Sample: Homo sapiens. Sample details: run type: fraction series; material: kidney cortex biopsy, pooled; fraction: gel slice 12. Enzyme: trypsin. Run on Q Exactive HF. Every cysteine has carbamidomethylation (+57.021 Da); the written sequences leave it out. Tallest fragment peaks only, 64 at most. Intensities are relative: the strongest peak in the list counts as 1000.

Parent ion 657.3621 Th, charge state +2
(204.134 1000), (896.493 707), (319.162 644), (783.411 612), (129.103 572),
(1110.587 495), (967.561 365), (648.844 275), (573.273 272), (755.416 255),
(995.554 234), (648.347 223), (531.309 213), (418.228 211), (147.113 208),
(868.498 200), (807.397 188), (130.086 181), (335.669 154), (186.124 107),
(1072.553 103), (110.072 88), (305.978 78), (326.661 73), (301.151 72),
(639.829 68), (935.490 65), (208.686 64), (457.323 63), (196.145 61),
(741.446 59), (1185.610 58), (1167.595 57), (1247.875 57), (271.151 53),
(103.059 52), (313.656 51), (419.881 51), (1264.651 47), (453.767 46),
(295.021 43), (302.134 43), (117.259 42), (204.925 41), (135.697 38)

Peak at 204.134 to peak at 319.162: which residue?
Gap of 115.028 observed, consistent with residue mass 115.027 for aspartate (D).

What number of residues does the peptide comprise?
12 residues long.

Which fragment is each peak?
{"y1": 147.113, "y2": 204.134, "y3": 319.162, "y4": 418.228, "y5": 531.309, "y7": 741.446, "b2": 271.151, "b5": 573.273, "b6(2+)": 335.669, "b7": 783.411, "b8": 896.493, "b9": 995.554, "b10": 1110.587, "b11": 1167.595, "y1-H2O": 129.103, "y1-NH3": 130.086, "y2-H2O": 186.124, "y3-H2O": 301.151, "y3-NH3": 302.134, "b6-H2O(2+)": 326.661, "a7": 755.416, "a8": 868.498, "a9": 967.561, "prec-H2O(2+)": 648.347, "prec-NH3(2+)": 648.844}

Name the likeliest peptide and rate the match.
NRSNTPILVDGK, secure

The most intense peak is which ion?
Ion y2 is the peak at m/z 204.134: the last 2 residues (GK), charge 1+.